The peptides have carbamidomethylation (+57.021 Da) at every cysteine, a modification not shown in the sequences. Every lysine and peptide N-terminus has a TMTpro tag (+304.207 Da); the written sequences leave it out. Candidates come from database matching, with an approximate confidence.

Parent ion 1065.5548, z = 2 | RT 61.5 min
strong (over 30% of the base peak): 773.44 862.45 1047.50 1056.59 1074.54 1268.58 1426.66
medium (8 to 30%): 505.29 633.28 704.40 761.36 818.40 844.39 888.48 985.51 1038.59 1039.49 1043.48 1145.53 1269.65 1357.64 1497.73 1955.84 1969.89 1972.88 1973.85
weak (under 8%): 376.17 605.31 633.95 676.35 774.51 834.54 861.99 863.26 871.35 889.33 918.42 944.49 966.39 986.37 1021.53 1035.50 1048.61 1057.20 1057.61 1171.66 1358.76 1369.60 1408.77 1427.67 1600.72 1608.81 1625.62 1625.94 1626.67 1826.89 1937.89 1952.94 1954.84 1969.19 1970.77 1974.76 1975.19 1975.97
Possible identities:
- AEQAGTPDAPDAATIIER: confident
Monoisotopic mass: 2129.0925 Da
Share of listed intensity explained: 69%
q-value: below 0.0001
From protein: YbjN domain-containing protein (KY5_3748c, A0A291QB84)
Protein positions: 2-19
Organism: Streptomyces formicae
Precursor neutral mass: 2129.095 Da
Ions assigned:
376.17  b1+
505.29  b2+
605.31  a3+
633.28  b3+
676.35  a4+
704.40  b4+
761.36  b5+
773.44  y7+
774.51  y7+ M+1
834.54  a6+
844.39  b6-H2O+
862.45  b6+
863.26  b6+ M+1
871.35  y8-NH3+
888.48  y8+
889.33  y8+ M+1
985.51  y9+
986.37  y9+ M+1
1038.59  y10-H2O+
1074.54  b8+
1145.53  b9+
1171.66  y11+
1268.58  y12+
1269.65  y12+ M+1
1357.64  b11+
1358.76  b11+ M+1
1369.60  y13+
1408.77  y14-H2O+
1426.66  y14+
1427.67  y14+ M+1
1497.73  y15+
1600.72  b14+
1608.81  y16-NH3+
1625.94  y16+
1826.89  b16+
1937.89  b17-H2O+
1955.84  b17+

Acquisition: The sample was sourced from Streptomyces formicae. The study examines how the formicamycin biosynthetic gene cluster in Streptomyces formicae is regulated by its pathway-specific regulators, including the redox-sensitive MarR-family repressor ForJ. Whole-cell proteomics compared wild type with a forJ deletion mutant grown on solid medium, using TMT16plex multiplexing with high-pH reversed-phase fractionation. Sample details: material: whole-cell biomass; medium: SFM agar; time: 5 days growth. The protein sample was treated with trypsin for digestion. Recorded with CID fragmentation (instrument: Orbitrap Eclipse). MS2 resolution: low (0.5 m/z tolerance).